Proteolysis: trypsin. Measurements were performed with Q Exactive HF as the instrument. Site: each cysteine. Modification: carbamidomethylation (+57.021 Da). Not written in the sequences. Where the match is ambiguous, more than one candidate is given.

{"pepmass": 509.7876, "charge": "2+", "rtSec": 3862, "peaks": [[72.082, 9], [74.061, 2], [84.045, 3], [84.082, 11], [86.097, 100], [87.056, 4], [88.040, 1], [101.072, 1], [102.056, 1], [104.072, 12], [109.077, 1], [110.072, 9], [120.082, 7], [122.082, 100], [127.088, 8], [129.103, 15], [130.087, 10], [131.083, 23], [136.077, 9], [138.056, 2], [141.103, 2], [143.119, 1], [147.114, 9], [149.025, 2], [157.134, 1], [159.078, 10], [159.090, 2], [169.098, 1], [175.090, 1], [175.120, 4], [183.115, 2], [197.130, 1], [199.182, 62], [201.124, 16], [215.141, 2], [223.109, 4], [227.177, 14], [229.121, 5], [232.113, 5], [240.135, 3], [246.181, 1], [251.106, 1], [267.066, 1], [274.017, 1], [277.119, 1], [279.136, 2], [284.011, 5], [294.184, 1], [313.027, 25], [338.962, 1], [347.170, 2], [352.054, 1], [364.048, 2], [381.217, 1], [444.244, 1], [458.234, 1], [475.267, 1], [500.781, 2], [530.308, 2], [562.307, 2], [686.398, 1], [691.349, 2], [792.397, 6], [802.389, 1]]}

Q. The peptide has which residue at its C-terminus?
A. Residue: lysine (K).

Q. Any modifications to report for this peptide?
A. No, nothing to report.

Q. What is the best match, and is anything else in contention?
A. LLTENAMVK
Posterior probability: 99%

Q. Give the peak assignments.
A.
86.097 Imm-L/I
199.182 a2
129.103 y1-H2O
227.177 b2
84.082 Imm-K-NH3
130.087 y1-NH3
147.114 y1
72.082 Imm-V
792.397 y7
87.056 Imm-N
84.045 Imm-E-H2O
74.061 Imm-T
562.307 y5
500.781 precursor-H2O++
691.349 y6
215.141 int. LT
246.181 y2
102.056 Imm-E
444.244 y8-H2O++
197.130 int. LT-H2O

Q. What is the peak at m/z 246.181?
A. m/z 246.181 = y2; the last 2 residues (VK), charge 1+.

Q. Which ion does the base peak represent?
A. mz=86.097; ion=Imm-L/I; description=the immonium ion of leucine or isoleucine

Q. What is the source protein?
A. Uncharacterized protein (8035856, B7Q4P0, Ixodes scapularis), residues 122 to 130.